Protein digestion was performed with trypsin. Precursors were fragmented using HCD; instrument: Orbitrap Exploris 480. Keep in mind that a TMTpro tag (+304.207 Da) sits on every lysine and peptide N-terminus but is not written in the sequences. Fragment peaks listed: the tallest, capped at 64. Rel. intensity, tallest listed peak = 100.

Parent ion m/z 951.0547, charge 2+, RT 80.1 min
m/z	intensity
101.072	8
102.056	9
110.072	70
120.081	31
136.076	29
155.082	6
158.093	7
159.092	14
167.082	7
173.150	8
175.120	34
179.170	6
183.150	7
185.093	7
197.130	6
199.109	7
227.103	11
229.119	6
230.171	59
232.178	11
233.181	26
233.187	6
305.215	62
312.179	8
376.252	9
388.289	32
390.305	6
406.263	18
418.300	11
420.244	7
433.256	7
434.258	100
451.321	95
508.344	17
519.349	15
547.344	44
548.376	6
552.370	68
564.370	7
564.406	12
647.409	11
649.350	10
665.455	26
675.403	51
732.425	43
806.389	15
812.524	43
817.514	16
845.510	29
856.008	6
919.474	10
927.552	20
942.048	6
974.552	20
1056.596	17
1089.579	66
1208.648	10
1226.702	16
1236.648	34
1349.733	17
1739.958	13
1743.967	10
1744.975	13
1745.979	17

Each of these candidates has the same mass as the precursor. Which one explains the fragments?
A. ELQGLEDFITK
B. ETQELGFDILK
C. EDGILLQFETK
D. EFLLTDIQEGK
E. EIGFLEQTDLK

Option A. The b and y ions that match come to 16 for A, 3 for B, 4 for C, 3 for D and 4 for E.

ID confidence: firm
What each peak is: 451.321 -> y1, 552.370 -> y2, 665.455 -> y3, 812.524 -> y4, 927.552 -> y5, 1056.596 -> y6, 1226.702 -> y8, 434.258 -> b1, 547.344 -> b2, 675.403 -> b3, 732.425 -> b4, 845.510 -> b5, 974.552 -> b6, 1089.579 -> b7, 1236.648 -> b8, 1349.733 -> b9, 406.263 -> a1, 519.349 -> a2, 647.409 -> a3, 817.514 -> a5, 1208.648 -> a8, 942.048 -> precursor-H2O++, 101.072 -> Q immonium, 102.056 -> E immonium, 120.081 -> F immonium, 305.215 -> tag ion